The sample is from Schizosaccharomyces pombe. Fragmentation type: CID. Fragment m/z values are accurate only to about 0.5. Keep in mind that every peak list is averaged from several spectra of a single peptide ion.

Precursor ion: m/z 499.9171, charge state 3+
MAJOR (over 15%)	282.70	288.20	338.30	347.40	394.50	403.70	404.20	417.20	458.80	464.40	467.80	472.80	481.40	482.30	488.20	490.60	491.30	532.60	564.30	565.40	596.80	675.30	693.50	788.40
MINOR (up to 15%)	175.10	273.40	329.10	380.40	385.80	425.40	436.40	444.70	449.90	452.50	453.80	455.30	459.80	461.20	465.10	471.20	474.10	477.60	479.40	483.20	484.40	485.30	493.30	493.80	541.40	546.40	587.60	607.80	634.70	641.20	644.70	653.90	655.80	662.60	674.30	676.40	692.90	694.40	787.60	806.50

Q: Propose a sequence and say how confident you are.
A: QPHLSELEM(+15.99)ELR
Confidence in the match: 99%

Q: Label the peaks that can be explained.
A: {"175.10": "y1", "288.20": "y2", "417.20": "y3", "564.30": "y4", "693.50": "y5", "806.50": "y6", "467.80": "b8++", "541.40": "b9++", "662.60": "b11++", "458.80": "b8-H2O++", "403.70": "y6++ or b7++", "565.40": "y4 13C", "694.40": "y5 13C"}

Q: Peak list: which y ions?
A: y1, y2, y3, y4, y5 and y6.

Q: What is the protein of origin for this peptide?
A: Structural maintenance of chromosomes protein 1 (psm1, O94383), residues 750 to 761.